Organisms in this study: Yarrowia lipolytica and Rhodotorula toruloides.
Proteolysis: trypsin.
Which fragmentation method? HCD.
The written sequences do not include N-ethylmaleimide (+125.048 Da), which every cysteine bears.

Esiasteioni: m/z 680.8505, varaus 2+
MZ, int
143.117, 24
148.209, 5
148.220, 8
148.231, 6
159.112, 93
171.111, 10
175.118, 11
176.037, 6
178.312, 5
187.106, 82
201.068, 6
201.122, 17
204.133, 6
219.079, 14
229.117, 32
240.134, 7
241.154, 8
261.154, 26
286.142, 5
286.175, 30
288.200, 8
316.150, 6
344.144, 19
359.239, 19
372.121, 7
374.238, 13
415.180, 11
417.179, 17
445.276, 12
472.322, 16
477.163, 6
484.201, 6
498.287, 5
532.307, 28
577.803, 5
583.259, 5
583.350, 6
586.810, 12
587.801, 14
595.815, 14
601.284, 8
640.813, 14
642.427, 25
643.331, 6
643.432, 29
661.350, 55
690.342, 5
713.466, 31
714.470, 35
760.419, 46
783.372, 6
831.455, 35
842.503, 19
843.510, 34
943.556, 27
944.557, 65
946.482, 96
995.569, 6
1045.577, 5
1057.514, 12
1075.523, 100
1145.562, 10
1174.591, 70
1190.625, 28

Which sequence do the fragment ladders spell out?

Neutral precursor mass: 1359.686 Da, from m/z 680.8505 at charge 2+.

y series, C-terminal residue first, counted from water plus a proton (19.018):
y2 204.133: +185.115 = a mass that would fit G + K
y3 261.154: +57.021 = G
y4 374.238: +113.084 = L/I
y5 445.276: +71.038 = A
y6 532.307: +87.031 = S
y7 661.350: +129.043 = E
y8 760.419: +99.069 = V
y9 831.455: +71.036 = A
y10 946.482: +115.027 = D
y11 1075.523: +129.041 = E
y12 1174.591: +99.068 = V
Whole peptide (MH+) minus the last y ion: 186.10 = a mass that would fit S + V

b-ion ladder, read starting at the N-terminus, from a single proton (1.007):
b(n) 187.106: +186.099 = a mass that would fit W, or S + V
b(n) 286.175: +99.069 = V
b(n) 601.284: +315.109 = a mass that would fit E + W

These singly charged ions give only part of the sequence: (186.099 Da)VEDAVESALG(185.115 Da). Read L as L or I.

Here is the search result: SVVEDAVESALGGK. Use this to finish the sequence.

The gap of 186.099 is SV, calculated 186.100.
The gap of 185.115 is GK, calculated 185.116.
The whole peptide comes to 1359.688 Da, against 1359.686 measured.

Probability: 0.99
Peak identities:
internal AV-CO: 143.117
a2: 159.112
internal AV: 171.111
b2: 187.106
internal VE-CO: 201.122
y2: 204.133
internal VE: 229.117
y3: 261.154
b3: 286.175
internal VES: 316.150
internal VED: 344.144
y4: 374.238
internal VEDA: 415.180
y5: 445.276
y6: 532.307
y12(2+): 587.801
b6: 601.284
y7: 661.350
y8: 760.419
y9: 831.455
y10: 946.482
y11-H2O: 1057.514
y11: 1075.523
y12: 1174.591